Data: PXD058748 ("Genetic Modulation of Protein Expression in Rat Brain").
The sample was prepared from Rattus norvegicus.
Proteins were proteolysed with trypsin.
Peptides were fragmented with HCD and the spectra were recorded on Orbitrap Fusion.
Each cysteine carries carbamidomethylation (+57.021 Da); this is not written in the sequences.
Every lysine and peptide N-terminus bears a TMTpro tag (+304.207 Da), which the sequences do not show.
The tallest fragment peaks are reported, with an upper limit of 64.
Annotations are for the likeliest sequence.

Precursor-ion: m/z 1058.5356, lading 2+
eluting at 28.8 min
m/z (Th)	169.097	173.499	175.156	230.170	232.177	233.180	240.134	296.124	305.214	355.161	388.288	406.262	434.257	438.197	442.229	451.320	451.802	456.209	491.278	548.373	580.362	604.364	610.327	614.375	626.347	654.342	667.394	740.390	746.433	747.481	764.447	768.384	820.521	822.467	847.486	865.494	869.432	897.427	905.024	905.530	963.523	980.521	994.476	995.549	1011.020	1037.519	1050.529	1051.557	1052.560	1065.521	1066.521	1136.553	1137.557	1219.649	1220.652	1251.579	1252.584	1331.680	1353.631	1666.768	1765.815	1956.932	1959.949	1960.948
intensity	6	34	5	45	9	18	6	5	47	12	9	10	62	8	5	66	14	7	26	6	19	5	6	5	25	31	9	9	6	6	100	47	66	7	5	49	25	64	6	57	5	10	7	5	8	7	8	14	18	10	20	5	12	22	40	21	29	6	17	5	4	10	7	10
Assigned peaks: int PA (169.097), int PAA (240.134), tag ion (305.214), int PAAD (355.161), a1 (406.262), b1 (434.257), y1 (451.320), int PAADT (456.209), b2 (491.278), y2 (580.362), y9 2+ (610.327), a3 (626.347), b3 (654.342), y3 (667.394), a4 (740.390), y4-H2O (746.433), y4 (764.447), b4 (768.384), y5-H2O (847.486), y5 (865.494), a5 (869.432), b5 (897.427), y6 (980.521), b6 (994.476), a7 (1037.519), y7 (1051.557), y7 M+1 (1052.560), b7 (1065.521), b8 (1136.553), y9 (1219.649), b9 (1251.579), b9 M+1 (1252.584)
Possible sequences:
1. EGYNEPAADTPSEK, probability 0.99
Formula: C79[13C]14H144N18[15N]4O33
Monoisotopic mass: 2115.0617 Da
Share of listed intensity explained: 63%
Backbone bonds with an ion: 13 of 13
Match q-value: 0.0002
Source protein: E3 ubiquitin-protein ligase (Ubr3, D4A7F0)
Location: 220-233
Species: Rattus norvegicus
Neutral mass: 2115.057 Da